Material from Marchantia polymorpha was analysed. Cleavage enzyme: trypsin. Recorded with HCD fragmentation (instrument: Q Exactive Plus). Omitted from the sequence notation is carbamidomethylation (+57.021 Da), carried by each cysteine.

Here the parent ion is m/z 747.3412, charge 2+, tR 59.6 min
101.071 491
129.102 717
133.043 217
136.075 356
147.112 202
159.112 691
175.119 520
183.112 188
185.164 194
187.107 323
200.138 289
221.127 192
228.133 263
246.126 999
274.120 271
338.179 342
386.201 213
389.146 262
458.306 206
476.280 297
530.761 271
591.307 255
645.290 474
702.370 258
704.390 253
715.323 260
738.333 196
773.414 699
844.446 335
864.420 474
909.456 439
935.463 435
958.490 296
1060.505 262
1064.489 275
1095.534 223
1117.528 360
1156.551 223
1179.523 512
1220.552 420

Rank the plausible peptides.
CLDM(+15.99)NAAEDAIVR (confidence 99%)

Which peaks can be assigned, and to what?
a2 246.126 | y7 773.414 | y1 175.119 | y11 1220.552 | y8 844.446 | y9 958.490 | b2 274.120 | b3 389.146 | y6 702.370 | y11-CH4SO 1156.551 | a1 133.043 | y4 458.306 | precursor-H2O^2 738.333

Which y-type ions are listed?
y1, y4, y6, y7, y8, y9 and y11.

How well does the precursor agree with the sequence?
The computed m/z is 747.3398; the error is therefore +1.9 ppm.